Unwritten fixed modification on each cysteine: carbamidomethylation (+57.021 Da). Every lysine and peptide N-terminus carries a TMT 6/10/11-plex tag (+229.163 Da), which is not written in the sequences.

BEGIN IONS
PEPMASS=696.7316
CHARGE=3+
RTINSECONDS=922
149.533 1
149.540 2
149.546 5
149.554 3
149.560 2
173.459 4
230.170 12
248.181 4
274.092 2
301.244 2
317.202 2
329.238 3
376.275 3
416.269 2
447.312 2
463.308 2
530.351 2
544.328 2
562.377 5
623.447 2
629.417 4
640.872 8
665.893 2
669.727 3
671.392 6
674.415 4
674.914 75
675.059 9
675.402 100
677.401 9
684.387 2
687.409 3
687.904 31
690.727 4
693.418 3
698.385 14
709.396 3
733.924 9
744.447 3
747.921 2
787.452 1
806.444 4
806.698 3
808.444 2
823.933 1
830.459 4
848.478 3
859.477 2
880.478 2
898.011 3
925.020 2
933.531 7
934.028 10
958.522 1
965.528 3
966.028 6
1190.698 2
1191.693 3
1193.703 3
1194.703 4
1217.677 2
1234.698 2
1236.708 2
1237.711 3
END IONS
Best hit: VINDKHDDVM(+15.99)AK (confidence 0.90)
PTMs: oxidation on M10
Molecular formula: C82[13C]12H157N20[15N]3O27S
Share of listed intensity explained: 44%
Cleavages seen: 8 of 11
Taxon: Homo sapiens
Measured neutral mass: 2087.173 Da
Residues whose order the peaks leave open: N3-D4, K5-D7
Annotated peaks:
| m/z | ion |
|---|---|
| 230.170 | cleaved tag |
| 301.244 | a1 |
| 329.238 | b1 |
| 376.275 | y1 |
| 447.312 | y2 |
| 530.351 | y3-64 |
| 629.417 | y4-64 |
| 640.872 | b7(2+) |
| 671.392 | b4 |
| 675.402 | y4-18 |
| 677.401 | y8-64(2+) |
| 690.727 | p-18(3+) |
| 693.418 | y4 |
| 698.385 | b8(2+) |
| 709.396 | y8(2+) |
| 744.447 | y5-64 |
| 747.921 | b9(2+) |
| 808.444 | y5 |
| 823.933 | y10(2+) |
| 848.478 | y11-64(2+) |
| 859.477 | y6-64 |
| 880.478 | y11(2+) |

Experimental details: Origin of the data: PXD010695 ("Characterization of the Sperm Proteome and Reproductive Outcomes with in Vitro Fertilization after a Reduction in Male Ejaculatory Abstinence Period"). Source species: Homo sapiens. Protease: trypsin. Recorded with HCD fragmentation (instrument: Orbitrap Fusion).